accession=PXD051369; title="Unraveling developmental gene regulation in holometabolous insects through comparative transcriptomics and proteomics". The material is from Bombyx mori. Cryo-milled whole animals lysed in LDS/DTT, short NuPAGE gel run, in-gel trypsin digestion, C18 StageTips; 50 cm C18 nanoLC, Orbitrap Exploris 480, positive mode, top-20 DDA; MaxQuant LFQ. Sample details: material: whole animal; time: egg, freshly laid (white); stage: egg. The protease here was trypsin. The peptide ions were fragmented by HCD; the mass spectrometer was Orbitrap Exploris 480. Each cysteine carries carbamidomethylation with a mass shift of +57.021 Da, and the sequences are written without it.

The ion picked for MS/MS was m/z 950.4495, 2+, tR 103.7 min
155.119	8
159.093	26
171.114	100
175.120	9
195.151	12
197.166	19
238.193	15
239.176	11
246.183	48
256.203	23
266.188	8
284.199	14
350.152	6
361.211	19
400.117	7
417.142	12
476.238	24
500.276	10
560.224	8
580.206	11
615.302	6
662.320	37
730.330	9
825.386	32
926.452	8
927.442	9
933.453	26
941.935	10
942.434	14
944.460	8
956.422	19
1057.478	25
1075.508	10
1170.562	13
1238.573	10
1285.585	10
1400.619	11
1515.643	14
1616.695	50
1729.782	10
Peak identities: 246.183 y2, 361.211 y3, 476.238 y4, 662.320 y5, 825.386 y6, 956.422 y7, 1057.478 y8, 1170.562 y9, 1285.585 y10, 1400.619 y11, 1515.643 y12, 1616.695 y13, 1729.782 y14, 171.114 b1, 284.199 b2, 500.276 b4, 615.302 b5, 730.330 b6, 944.460 b8, 1075.508 b9, 1238.573 b10, 266.188 b2-H2O, 926.452 b8-H2O, 927.442 b8-NH3, 256.203 a2, 941.935 prec-NH3 2+, 350.152 int(YW), 417.142 int(WDD), 580.206 int(YWDD), 159.093 imm. W, 942.434 prec-NH3 2+ isotope
Candidates, best first:
#1 (ac)-KITDDDLTMYWDDVK [0.90]
Modifications: acetylation on the N-terminus; Elemental formula: C84H126N18O30S; Monoisotopic mass: 1898.8608 Da; Precursor error: +12.4 ppm; Backbone bonds with an ion: 13 of 14; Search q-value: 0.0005; Observed mass: 1898.884 Da; Order not fixed by the main ion series: V14-K15